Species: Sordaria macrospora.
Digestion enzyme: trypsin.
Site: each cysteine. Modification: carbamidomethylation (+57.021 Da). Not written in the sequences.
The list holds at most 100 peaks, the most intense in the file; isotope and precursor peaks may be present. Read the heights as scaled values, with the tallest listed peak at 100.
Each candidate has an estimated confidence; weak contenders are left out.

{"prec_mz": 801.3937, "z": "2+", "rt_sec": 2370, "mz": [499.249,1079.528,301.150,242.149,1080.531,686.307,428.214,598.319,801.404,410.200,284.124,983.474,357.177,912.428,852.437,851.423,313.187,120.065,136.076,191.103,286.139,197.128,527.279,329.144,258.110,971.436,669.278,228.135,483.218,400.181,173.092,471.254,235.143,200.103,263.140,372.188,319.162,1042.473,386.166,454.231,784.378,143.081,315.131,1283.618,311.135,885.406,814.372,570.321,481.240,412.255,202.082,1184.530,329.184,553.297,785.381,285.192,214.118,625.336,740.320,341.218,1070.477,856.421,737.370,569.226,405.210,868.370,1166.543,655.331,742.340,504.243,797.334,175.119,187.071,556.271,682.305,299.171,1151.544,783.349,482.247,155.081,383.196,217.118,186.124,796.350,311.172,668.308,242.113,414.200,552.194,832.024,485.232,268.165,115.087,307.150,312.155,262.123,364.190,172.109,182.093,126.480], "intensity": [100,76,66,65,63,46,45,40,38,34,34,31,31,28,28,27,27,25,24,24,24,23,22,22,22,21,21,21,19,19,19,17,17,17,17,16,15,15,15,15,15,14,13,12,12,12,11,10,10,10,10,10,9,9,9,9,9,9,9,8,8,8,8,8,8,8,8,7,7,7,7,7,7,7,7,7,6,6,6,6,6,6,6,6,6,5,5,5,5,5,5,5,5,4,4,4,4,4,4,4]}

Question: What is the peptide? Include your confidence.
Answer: AAVADAVGEQASNVQAT, very high

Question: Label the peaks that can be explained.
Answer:
m/z 115.087: a2
m/z 120.065: y1
m/z 143.081: b2
m/z 173.092: y2-H2O
m/z 191.103: y2
m/z 228.135: AVG internal
m/z 242.149: b3
m/z 258.110: ADA internal
m/z 285.192: a4
m/z 286.139: VAD internal
m/z 299.171: VQA internal
m/z 301.150: y3-H2O
m/z 311.135: EQA-H2O internal
m/z 313.187: b4
m/z 315.131: GEQ internal
m/z 319.162: y3
m/z 329.144: EQA internal
m/z 357.177: AVAD internal
m/z 372.188: ASNV internal
m/z 386.166: GEQA internal
m/z 410.200: b5-H2O
m/z 414.200: VGEQ internal
m/z 428.214: b5
m/z 471.254: a6
m/z 481.240: b6-H2O
m/z 482.247: b6-H2O 13C
m/z 499.249: b6
m/z 570.321: a7
m/z 598.319: b7
m/z 655.331: b8
m/z 784.378: b9
m/z 785.381: b9 13C
m/z 983.474: b11
m/z 1166.543: b13-H2O
m/z 1283.618: b14

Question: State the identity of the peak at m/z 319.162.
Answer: You are looking at y3 at m/z 319.162, which corresponds to the last 3 residues (QAT), charge 1+.

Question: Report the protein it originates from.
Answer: MSP domain-containing protein (SMACR_05523, A0A8S9A087), residues 228 to 244.

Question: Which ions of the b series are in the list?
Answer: b2, b3, b4, b5, b6, b7, b8, b9, b11 and b14.